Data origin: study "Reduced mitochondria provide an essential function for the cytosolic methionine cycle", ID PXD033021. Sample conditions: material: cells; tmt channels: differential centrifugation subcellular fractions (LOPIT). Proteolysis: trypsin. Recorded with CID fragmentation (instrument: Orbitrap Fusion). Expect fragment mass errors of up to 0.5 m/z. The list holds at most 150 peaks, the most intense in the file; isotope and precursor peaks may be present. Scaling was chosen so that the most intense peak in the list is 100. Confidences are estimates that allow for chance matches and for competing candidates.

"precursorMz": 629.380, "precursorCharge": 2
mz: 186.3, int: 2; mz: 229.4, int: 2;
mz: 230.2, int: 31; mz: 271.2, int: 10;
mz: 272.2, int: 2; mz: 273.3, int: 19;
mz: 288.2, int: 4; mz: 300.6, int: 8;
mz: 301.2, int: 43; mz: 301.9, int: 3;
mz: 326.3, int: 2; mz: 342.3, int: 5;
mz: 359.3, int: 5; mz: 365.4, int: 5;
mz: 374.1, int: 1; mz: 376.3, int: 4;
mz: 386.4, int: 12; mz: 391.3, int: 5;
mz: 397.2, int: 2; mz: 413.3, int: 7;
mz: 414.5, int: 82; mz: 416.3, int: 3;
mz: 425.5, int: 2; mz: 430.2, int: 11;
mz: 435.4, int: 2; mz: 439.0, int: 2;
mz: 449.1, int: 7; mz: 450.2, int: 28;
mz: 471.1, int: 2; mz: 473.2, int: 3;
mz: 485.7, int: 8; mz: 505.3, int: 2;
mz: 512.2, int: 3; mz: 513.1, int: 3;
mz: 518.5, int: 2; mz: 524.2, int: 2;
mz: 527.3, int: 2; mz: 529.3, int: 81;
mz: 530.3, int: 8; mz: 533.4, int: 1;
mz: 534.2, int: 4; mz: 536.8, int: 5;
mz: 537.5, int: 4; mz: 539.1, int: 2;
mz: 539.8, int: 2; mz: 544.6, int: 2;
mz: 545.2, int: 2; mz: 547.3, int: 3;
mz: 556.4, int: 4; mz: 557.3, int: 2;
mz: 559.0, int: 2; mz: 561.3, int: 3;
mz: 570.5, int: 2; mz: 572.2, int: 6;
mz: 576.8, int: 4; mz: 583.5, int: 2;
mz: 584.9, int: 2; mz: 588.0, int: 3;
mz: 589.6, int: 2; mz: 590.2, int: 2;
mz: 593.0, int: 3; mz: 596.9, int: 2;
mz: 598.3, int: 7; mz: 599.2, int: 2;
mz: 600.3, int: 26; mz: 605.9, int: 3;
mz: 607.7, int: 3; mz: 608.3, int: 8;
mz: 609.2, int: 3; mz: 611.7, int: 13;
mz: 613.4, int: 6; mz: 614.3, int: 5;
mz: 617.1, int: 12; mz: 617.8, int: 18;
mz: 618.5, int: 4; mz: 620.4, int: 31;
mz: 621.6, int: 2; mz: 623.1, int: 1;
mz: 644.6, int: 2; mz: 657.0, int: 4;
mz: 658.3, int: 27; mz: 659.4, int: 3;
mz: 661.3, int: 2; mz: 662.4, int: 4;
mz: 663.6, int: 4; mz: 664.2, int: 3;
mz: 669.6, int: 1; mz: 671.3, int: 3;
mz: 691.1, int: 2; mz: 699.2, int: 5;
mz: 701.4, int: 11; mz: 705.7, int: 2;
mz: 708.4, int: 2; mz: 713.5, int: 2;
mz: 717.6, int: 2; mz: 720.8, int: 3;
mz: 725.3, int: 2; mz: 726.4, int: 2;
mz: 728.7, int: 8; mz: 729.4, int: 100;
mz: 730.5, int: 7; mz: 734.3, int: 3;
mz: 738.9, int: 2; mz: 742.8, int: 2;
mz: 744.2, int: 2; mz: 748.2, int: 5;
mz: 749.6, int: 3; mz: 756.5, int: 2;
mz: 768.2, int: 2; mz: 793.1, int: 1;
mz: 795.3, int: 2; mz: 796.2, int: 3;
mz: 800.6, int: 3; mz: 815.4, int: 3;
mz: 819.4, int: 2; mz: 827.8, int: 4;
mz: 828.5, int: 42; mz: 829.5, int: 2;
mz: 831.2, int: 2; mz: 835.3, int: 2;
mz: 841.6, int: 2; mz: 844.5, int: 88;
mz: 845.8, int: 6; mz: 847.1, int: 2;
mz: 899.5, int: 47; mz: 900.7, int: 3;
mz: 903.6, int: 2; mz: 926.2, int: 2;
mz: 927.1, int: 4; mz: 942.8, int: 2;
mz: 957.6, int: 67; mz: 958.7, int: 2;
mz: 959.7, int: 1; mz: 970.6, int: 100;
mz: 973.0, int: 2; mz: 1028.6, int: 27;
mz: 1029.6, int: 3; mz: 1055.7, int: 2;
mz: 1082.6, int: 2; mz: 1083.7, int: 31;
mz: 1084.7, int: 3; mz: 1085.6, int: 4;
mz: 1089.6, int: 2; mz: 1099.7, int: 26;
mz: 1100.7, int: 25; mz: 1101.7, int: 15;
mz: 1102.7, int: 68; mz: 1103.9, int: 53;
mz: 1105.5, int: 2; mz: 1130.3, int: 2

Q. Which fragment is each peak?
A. 271.2 y2-NH3; 273.3 a1; 288.2 y2; 301.2 b1; 359.3 y3; 386.4 a2; 413.3 y4-NH3; 430.2 y4; 529.3 y5; 530.3 y5 isotope; 600.3 b3; 620.4 precursor-H2O 2+; 658.3 y6; 659.4 y6 isotope; 701.4 a4; 729.4 b4; 730.5 b4 isotope; 828.5 b5; 829.5 b5 isotope; 844.5 y7; 899.5 b6; 900.7 b6 isotope; 957.6 y8; 958.7 y8 isotope; 970.6 b7; 1083.7 b8; 1084.7 b8 isotope

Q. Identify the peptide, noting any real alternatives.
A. (+229.16)-ALWEVAAIR - 99%

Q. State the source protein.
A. E3 ubiquitin-protein ligase (PAPYR_3188, A0ABQ8UN07), residues 3999 to 4007; number of other genes with the same peptide: 1.